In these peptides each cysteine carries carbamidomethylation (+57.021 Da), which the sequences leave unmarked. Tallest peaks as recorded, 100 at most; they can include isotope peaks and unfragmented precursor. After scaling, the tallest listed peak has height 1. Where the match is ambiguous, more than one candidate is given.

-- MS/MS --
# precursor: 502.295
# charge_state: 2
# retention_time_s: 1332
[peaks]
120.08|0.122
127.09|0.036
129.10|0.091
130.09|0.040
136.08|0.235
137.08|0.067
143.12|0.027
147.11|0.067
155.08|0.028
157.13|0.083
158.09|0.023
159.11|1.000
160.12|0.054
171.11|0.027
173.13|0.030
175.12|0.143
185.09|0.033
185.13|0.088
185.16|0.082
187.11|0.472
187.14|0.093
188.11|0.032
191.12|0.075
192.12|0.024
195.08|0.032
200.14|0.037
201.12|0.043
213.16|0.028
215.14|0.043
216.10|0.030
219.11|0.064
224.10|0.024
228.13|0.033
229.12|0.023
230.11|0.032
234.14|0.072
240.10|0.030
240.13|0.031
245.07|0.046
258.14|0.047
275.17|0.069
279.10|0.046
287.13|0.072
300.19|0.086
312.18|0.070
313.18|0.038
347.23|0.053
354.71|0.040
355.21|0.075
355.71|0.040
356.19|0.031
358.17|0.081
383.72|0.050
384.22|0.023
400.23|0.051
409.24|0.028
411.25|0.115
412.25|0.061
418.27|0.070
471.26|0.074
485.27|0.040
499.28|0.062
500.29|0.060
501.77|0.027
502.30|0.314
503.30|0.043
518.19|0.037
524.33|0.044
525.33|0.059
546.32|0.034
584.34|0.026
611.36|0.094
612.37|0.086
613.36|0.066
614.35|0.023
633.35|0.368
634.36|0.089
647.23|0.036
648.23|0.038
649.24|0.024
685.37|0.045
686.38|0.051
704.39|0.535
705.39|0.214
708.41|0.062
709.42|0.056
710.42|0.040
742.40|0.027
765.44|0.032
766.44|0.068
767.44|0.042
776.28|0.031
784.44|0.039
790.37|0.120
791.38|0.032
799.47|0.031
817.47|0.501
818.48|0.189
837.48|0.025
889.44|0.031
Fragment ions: 129.10 y1-H2O, 130.09 y1-NH3, 147.11 y1, 157.13 internal IA-CO, 159.11 a2, 160.12 a2 M+1, 173.13 internal LS-CO, 185.13 internal IA, 185.16 internal VI-CO, 187.11 b2, 188.11 b2 M+1, 201.12 internal LS, 213.16 internal VI, 216.10 internal SQ, 234.14 y2, 287.13 internal ASQ, 300.19 b3, 347.23 y3, 358.17 internal ASQA, 409.24 y8++, 418.27 y4, 546.32 y5, 633.35 y6, 634.36 y6 M+1, 686.38 y7-H2O, 704.39 y7, 705.39 y7 M+1, 799.47 y8-H2O, 817.47 y8, 818.48 y8 M+1
Top hit: SVIASQALSK
Certainty: very strong, 99%
Mods: none; Formula: C43H78N12O15; Calculated monoisotopic mass: 1002.5710 Da; Explained intensity: 54%; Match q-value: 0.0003; Source protein: Cell death protein 4 (ced-4, P30429); Protein's organism: Caenorhabditis elegans; Precursor neutral mass: 1002.575 Da

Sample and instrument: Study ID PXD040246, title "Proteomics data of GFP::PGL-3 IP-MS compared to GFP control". Species of origin: Caenorhabditis elegans. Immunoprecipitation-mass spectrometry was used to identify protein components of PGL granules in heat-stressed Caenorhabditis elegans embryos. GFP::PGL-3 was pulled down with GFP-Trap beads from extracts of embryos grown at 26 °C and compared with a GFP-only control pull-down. Conditions of this sample: material: embryos; treatment: heat stress (26 °C); extract: GFP-Trap immunoprecipitation. Proteolytic enzyme: trypsin. For these measurements the instrument was Orbitrap Exploris 480 and fragmentation was done by HCD.